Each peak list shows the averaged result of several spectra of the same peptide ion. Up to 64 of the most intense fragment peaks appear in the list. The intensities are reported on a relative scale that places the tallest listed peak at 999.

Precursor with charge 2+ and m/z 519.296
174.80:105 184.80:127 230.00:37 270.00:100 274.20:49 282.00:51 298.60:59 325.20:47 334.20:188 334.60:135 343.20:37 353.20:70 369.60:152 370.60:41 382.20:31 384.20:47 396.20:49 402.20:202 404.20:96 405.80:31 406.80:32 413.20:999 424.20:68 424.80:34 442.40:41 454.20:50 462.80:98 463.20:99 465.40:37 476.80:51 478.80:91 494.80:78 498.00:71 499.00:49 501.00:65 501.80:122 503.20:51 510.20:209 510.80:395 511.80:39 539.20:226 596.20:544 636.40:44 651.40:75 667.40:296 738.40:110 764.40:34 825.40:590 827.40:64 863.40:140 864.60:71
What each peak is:
y1 +R: 174.80
y2 +V: 274.20
y3 +Q: 402.20
y4 +H: 539.20
y5 +G: 596.20
y5 2+: 298.60
y6 +A: 667.40
y6 2+: 334.20
y7 +A: 738.40
y7 2+: 369.60
y8 +S: 825.40
y8 2+: 413.20
y9 2+ +V: 463.20
b5: 442.40
b7 +GH: 636.40
b8 +Q: 764.40
b9 +V: 863.40
y3-H2O: 384.20
y8-H2O 2+: 404.20
b3-H2O: 282.00
b4-H2O: 353.20
b5-H2O: 424.20
a4: 343.20
p-H2O 2+: 510.20
b9 iso1: 864.60
Ranking:
1) IVSAAGHQVR (confident, 99%)
PTMs: none | Elemental formula: C44H76N16O13 | Monoisotopic mass: 1036.5778 Da | Explained intensity: 69%

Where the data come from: organism=Danio rerio. Dissociation method: CID. Fragment masses are of low resolution, good to about 0.5 m/z.